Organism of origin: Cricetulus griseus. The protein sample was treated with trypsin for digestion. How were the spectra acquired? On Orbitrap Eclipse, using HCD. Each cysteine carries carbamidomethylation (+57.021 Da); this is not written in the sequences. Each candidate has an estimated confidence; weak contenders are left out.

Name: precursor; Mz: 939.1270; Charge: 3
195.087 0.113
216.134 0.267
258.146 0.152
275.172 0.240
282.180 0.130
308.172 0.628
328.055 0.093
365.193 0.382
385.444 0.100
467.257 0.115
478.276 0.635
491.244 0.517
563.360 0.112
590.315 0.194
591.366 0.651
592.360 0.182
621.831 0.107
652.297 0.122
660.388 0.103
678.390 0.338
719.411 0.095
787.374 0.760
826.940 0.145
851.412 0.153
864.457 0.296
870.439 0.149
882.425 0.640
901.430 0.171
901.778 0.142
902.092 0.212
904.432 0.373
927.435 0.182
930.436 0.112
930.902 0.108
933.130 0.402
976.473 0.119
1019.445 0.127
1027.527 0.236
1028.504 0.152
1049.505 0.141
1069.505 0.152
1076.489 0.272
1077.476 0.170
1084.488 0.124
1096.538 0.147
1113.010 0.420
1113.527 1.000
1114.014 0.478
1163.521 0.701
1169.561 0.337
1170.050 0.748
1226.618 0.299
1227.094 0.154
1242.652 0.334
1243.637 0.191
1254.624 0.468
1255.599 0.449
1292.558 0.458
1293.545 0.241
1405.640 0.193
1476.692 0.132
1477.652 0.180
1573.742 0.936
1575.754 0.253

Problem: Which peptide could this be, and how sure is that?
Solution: LGHGLLSGEYSKPALESGDGEQVSEQK, 0.99

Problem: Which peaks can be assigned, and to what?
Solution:
m/z 195.087: int GH
m/z 216.134: int SK
m/z 258.146: y2-NH3+
m/z 275.172: y2+
m/z 282.180: int PAL
m/z 308.172: b3+
m/z 365.193: b4+
m/z 478.276: b5+
m/z 491.244: y4+
m/z 590.315: y5+
m/z 591.366: b6+
m/z 621.831: b12++
m/z 660.388: b7-H2O+
m/z 678.390: b7+
m/z 787.374: y15++
m/z 826.940: b16++
m/z 851.412: y16++
m/z 864.457: b9+
m/z 870.439: b17++
m/z 882.425: y25+++
m/z 901.430: y26+++
m/z 904.432: y8+
m/z 933.130: p-H2O+++
m/z 976.473: y18++
m/z 1019.445: y9+
m/z 1027.527: b10+
m/z 1049.505: b21++
m/z 1069.505: y20++
m/z 1076.489: y10+
m/z 1096.538: b11-H2O+
m/z 1113.010: y21++
m/z 1113.527: b22++
m/z 1163.521: y11+
m/z 1169.561: y22++
m/z 1242.652: b12+
m/z 1254.624: y24++
m/z 1292.558: y12+
m/z 1405.640: y13+
m/z 1476.692: y14+
m/z 1573.742: y15+